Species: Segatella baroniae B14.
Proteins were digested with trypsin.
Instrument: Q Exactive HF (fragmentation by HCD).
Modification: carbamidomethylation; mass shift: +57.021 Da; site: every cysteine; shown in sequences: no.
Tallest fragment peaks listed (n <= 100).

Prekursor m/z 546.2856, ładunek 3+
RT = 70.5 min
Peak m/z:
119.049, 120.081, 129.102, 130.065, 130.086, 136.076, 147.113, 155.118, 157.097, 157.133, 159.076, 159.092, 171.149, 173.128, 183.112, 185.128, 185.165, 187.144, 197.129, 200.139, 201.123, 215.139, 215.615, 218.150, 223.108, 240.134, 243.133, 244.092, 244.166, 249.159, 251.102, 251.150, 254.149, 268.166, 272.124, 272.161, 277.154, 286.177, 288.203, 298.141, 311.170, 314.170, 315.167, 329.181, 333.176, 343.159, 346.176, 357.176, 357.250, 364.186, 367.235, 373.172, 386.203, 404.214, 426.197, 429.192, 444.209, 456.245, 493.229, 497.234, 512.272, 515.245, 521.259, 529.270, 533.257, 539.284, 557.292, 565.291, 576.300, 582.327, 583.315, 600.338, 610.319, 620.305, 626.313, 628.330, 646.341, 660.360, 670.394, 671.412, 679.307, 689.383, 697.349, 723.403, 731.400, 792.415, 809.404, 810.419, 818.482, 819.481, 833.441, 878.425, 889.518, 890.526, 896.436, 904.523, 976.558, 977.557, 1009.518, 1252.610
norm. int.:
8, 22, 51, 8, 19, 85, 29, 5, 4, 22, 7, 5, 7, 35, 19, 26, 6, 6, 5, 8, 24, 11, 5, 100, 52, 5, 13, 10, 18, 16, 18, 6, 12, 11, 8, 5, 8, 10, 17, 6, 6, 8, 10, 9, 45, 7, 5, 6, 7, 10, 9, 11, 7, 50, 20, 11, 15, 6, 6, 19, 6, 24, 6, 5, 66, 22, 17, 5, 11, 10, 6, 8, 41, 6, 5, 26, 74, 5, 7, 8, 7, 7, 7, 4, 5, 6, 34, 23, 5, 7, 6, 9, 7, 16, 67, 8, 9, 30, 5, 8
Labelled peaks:
147.11 y1
218.15 y2
333.18 y3
404.21 y4
533.26 y5
646.34 y6
809.40 y7
896.44 y8
1009.52 y9
1252.61 y12
185.13 b2
286.18 b3
557.29 b6
628.33 b7
129.10 y1-H2O
130.09 y1-NH3
200.14 y2-H2O
201.12 y2-NH3
315.17 y3-H2O
386.20 y4-H2O
515.25 y5-H2O
878.43 y8-H2O
268.17 b3-H2O
367.24 b4-H2O
539.28 b6-H2O
610.32 b7-H2O
723.40 b8-H2O
157.13 a2
600.34 a7
157.10 int(VG)
215.14 int(IE-CO)
223.11 int(SY-CO)
243.13 int(IE)
244.09 int(GDA)
249.16 int(YI-CO)
251.10 int(SY)
254.15 int(ATV-H2O)
272.12 int(VGD)
272.16 int(ATV)
277.15 int(YI)
314.17 int(IEA)
329.18 int(ATVG)
343.16 int(VGDA)
346.18 int(ISY-H2O)
357.18 int(GDAI)
364.19 int(ISY)
373.17 int(TVGD)
493.23 int(SYIE)
136.08 imm Y
Interpretation: IATVGDAISYIEAN(+0.98)AK, 99%
Modified residues: deamidation on N14; Molecular formula: C72H117N17O26; Calculated mass: 1635.8356 Da; Error: -0.4 ppm; Intensity explained: 69%; Bonds covered: 13 of 15; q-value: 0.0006; Source protein: Acyl carrier protein (acpP, D8DXQ0); Protein positions: 63-78; Taxon: Segatella baroniae; Precursor neutral mass: 1635.835 Da